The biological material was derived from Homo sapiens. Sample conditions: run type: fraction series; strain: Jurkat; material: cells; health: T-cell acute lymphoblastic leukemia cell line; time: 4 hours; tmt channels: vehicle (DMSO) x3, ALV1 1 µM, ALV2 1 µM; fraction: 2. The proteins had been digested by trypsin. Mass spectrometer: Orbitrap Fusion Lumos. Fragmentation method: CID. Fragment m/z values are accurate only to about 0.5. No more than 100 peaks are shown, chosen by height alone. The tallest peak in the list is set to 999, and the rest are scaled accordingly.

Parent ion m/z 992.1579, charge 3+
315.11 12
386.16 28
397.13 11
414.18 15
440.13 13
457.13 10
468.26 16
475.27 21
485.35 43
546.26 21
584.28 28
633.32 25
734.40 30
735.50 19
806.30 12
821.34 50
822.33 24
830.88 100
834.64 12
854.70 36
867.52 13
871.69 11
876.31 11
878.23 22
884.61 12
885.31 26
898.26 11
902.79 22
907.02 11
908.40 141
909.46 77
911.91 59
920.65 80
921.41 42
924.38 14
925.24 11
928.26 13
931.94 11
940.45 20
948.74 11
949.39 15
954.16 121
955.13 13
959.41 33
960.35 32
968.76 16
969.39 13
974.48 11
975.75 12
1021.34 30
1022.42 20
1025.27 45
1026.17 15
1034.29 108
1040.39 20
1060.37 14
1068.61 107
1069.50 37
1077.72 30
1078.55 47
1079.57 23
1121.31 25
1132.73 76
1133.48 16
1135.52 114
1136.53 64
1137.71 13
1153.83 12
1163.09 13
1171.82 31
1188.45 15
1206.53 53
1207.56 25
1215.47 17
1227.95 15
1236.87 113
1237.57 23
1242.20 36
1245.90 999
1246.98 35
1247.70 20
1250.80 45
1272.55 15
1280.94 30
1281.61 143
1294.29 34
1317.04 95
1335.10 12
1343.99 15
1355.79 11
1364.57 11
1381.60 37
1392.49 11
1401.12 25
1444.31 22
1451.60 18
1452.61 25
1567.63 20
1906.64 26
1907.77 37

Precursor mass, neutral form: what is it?
2973.452 Da; that is (m/z − 1.00728) times 3.

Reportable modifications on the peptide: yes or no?
Yes. Modification entry: a TMT 6/10/11-plex tag on K8.

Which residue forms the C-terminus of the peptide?
That is arginine (R).

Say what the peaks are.
y4 at 475.27, y5 at 546.26, y6 at 633.32, y7 at 734.40, y8 at 821.34, y9 at 908.40, y11 at 1078.55, y12 at 1135.52, y13 at 1206.53, y20++ at 954.16, y21++ at 1132.73, y23++ at 1245.90, y23+++ at 830.88, y24++ at 1281.61, y25++ at 1317.04, y26++ at 1381.60, b5 at 485.35, b16++ at 920.65, b19++ at 1034.29, b20++ at 1077.72, b21++ at 1121.31, b22++ at 1171.82, b24++ at 1250.80, b25++ at 1294.29, b27++ at 1401.12, y23-H2O++ at 1236.87, a4 at 386.16, b8 or b20-H2O++ at 1068.61, y7 M+1 at 735.50, y8 M+1 at 822.33, y9 M+1 at 909.46, y11 M+1 at 1079.57, y12 M+1 at 1136.53, y13 M+1 at 1207.56

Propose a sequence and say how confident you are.
1) VNEAAPEK(+229.16)PQDDSGTAGGISSTSASVNR (0.99)

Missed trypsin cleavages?
No, none.